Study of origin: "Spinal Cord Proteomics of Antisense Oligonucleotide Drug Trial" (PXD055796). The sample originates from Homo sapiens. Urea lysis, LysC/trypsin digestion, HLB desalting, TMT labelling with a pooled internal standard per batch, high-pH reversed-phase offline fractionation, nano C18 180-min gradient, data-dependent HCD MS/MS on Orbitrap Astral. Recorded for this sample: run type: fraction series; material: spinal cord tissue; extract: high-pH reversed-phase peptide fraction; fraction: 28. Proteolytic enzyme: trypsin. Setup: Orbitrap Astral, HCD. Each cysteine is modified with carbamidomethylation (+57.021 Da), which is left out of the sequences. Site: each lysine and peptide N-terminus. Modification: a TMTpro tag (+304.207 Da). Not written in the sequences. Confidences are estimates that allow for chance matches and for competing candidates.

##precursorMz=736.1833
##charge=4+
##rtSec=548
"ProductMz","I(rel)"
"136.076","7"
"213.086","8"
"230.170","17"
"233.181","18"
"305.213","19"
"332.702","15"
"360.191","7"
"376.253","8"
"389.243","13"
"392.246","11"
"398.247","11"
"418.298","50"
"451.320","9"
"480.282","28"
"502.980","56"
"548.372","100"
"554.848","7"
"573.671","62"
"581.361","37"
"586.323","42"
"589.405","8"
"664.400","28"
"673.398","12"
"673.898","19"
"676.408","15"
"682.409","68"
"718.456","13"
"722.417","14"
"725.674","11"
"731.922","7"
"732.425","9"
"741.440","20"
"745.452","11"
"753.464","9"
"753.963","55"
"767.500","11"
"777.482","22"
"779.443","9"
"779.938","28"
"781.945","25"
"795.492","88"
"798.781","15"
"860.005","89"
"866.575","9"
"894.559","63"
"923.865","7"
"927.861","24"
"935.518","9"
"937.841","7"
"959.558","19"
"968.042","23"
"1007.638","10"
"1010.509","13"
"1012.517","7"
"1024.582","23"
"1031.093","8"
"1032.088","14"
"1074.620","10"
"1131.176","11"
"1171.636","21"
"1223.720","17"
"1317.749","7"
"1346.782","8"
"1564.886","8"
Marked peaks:
451.320 → y1+
548.372 → y2+
753.963 → y8++
502.980 → y8+++
860.005 → y10++
573.671 → y10+++
968.042 → y12++
1024.582 → y13++
418.298 → b1+
581.361 → b2+
682.409 → b3+
795.492 → b4+
894.559 → b5+
1007.638 → b6+
1223.720 → b8+
798.781 → b16+++
745.452 → y8-NH3++
664.400 → b3-H2O+
777.482 → b4-H2O+
767.500 → a4+
731.922 → parent-NH3++++
213.086 → internal DP
589.405 → internal RK
136.076 → imm(Y)
305.213 → whole tag
Likeliest peptide: LYTLVLTDPDAPSRKDPK (99%)
Mods: only the fixed ones; Elemental formula: C115[13C]21H224N26[15N]6O38; Precursor mass error: -2.2 ppm; Intensity explained: 62%; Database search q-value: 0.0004; From protein: Phosphatidylethanolamine-binding protein 1 (PEBP1, P30086)